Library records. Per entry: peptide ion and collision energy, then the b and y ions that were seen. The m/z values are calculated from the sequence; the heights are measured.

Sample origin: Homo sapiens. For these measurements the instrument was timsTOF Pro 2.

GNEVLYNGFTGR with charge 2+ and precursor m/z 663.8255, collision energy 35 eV
232.140|379 y2
301.114|272 b3
400.183|492 b4
480.257|394 y4
513.267|560 b5
537.278|893 y5
651.321|833 y6
814.384|999 y7
927.468|379 y8
1026.537|340 y9
1155.579|477 y10

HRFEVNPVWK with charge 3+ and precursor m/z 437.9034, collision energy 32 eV
285.643|539 b4(2+)
333.192|780 y2
392.198|765 b6(2+)
529.313|187 y4
570.278|999 b4
669.347|554 b5
783.390|468 b6

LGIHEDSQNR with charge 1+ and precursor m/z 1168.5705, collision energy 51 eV
421.256|999 b4
504.252|911 y4
665.325|793 b6
748.322|588 y6
998.465|661 y8

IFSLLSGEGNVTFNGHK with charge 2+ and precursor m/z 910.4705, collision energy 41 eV
261.160|521 b2
341.193|999 y3
348.192|680 b3
455.236|244 y4
461.276|712 b4
602.305|574 y5
661.392|117 b6
703.352|648 y6
802.421|244 y7
916.464|850 y8
973.485|606 y9
1102.528|850 y10
1159.549|351 y11
1246.581|531 y12
1359.665|117 y13

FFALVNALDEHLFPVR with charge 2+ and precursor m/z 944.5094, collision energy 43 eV
366.181|999 b3
371.240|477 y3
479.265|424 b4
518.309|212 y4
578.334|583 b5
631.393|407 y5
763.414|654 b7
768.452|460 y6
897.494|186 y7
1012.521|389 y8
1125.605|681 y9
1196.642|389 y10
1257.626|460 b11
1310.685|690 y11
1370.710|80 b12
1409.754|477 y12
1517.779|371 b13

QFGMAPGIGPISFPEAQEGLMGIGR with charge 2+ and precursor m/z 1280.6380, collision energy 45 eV
535.233|448 b5
802.392|999 b8
859.413|706 b9
960.493|723 y9
1257.626|706 y12
1404.694|758 y13

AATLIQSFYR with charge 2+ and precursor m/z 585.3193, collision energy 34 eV
244.129|529 b3
485.251|999 y3
700.341|838 y5
813.425|132 y6
926.509|940 y7
1027.557|323 y8

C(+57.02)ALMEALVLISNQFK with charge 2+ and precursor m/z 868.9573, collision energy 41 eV
232.075|375 b2
345.159|999 b3
476.200|609 b4
536.283|414 y4
605.242|601 b5
623.315|500 y5
676.279|585 b6
736.399|390 y6
789.363|601 b7
849.483|375 y7
888.432|336 b8
948.551|304 y8
1001.516|156 b9
1061.635|429 y9
1132.672|796 y10
1261.715|492 y11
1392.755|343 y12

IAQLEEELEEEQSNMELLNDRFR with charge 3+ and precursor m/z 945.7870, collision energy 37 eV
313.187|999 b3
426.271|433 b4
478.288|507 y3
555.314|485 b5
597.308|543 y9(2+)
684.356|404 b6
813.399|95 b7
826.396|169 y13(2+)
926.483|455 b8
1011.981|558 y16(2+)
1076.502|852 y17(2+)
1141.024|463 y18(2+)
1205.545|463 y19(2+)
1262.087|367 y20(2+)

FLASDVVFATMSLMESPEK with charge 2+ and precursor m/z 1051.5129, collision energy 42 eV
261.160|177 b2
276.155|530 y2
332.197|672 b3
373.208|477 y3
460.240|645 y4
534.256|371 b5
589.283|725 y5
633.324|504 b6
720.323|566 y6
732.393|716 b7
833.407|477 y7
879.461|159 b8
920.439|548 y8
950.498|539 b9
1051.480|583 y9
1051.546|999 b10
1152.527|672 y10
1182.586|159 b11
1223.565|203 y11
1370.633|362 y12
1382.702|248 b13
1469.701|345 y13

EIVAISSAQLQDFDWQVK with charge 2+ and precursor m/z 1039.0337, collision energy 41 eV
243.134|354 b2
342.202|401 b3
374.240|412 y3
413.239|999 b4
526.324|546 b5
560.319|267 y4
613.356|418 b6
675.346|261 y5
700.388|163 b7
822.414|267 y6
899.483|110 b9
937.441|168 y7
1012.567|52 b10
1065.500|285 y8
1178.584|296 y9
1306.643|186 y10
1377.680|52 y11
1464.712|168 y12
1517.748|58 b14
1551.744|354 y13